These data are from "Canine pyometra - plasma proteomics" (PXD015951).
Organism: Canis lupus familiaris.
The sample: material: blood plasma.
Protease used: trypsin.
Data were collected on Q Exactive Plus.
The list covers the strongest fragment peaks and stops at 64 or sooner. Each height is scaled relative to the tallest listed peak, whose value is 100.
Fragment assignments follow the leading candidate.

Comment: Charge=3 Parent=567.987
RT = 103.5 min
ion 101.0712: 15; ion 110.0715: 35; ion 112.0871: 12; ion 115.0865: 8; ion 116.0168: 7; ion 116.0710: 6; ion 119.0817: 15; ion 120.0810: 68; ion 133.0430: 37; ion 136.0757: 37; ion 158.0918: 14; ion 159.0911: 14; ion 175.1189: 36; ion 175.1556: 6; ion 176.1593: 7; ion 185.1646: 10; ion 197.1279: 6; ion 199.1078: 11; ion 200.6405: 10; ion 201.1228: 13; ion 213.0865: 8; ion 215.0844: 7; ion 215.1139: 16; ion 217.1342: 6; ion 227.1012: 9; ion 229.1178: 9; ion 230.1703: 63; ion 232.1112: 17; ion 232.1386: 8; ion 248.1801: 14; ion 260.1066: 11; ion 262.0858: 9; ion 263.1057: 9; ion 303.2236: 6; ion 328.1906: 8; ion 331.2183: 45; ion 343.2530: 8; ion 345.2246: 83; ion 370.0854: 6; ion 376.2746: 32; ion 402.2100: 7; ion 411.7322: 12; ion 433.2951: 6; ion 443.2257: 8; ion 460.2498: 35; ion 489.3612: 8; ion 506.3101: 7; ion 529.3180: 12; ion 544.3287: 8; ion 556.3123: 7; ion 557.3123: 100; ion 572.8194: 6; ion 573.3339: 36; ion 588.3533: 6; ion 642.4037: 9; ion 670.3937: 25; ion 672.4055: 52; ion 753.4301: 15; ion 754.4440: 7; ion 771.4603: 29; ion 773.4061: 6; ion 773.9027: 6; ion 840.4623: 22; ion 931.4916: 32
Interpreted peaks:
| m/z | ion |
|---|---|
| 175.1189 | y1 +R |
| 232.1386 | y2 +G |
| 345.2246 | y3 +L |
| 460.2498 | y4 +D |
| 573.3339 | y5 +L |
| 672.4055 | y6 +V |
| 331.2183 | b1 +[TMT6plex]-T |
| 557.3123 | b3 +PE |
| 670.3937 | b4 +I |
| 931.4916 | b6 +TC[Carbamidomethyl] |
| 158.0918 | y1-NH3 |
| 215.1139 | y2-NH3 |
| 443.2257 | y4-NH3 |
| 556.3123 | y5-NH3 |
| 328.1906 | y6-NH3^2+ |
| 754.4440 | y7-NH3 |
| 753.4301 | b5-H2O |
| 303.2236 | a1 |
| 529.3180 | a3 |
| 642.4037 | a4 |
| 199.1078 | internal PE-CO |
| 201.1228 | internal LD-CO |
| 227.1012 | internal PE |
| 229.1178 | internal LD |
| 232.1112 | internal C[Carbamidomethyl]V-CO |
| 260.1066 | internal C[Carbamidomethyl]V |
| 262.0858 | internal TC[Carbamidomethyl] |
| 112.0871 | Imm-R-NH3 |
| 133.0430 | Imm-C(cam) |
| 230.1703 | intact tag |
First choice: [TMT6plex]-TPEITC[Carbamidomethyl]VVLDLGR (prob. 0.99)
Molecular formula: C71[13C]4H129N18[15N]O23S | Intensity explained: 62% | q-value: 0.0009 | Observed mass: 1700.939 Da